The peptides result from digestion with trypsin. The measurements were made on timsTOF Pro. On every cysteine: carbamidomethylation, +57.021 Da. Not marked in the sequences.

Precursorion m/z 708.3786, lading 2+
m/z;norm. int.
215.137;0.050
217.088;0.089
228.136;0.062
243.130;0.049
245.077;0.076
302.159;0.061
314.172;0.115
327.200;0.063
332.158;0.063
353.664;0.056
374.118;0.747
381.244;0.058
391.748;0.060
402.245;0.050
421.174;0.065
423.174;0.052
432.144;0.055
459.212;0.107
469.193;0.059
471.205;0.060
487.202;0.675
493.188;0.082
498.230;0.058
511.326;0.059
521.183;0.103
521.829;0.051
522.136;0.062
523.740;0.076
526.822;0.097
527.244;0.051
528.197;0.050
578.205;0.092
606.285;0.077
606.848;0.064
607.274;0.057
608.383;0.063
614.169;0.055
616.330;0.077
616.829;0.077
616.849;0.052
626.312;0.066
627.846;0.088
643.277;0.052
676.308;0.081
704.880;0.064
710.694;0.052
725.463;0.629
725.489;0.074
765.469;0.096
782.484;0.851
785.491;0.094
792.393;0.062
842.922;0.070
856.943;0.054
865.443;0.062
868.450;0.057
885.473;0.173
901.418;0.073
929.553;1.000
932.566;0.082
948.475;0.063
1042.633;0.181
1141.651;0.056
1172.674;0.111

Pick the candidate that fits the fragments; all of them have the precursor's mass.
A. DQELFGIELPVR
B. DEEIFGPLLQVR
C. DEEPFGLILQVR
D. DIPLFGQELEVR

The answer is DEEIFGPLLQVR, option B.

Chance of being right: 0.99
Identified fragments:
228.136	int(QV)
245.077	b2
374.118	b3
391.748	y7++
402.245	y3
469.193	b4-H2O
487.202	b4
521.829	y9++
725.463	y6
765.469	y7-NH3
782.484	y7
901.418	b8
929.553	y8
1042.633	y9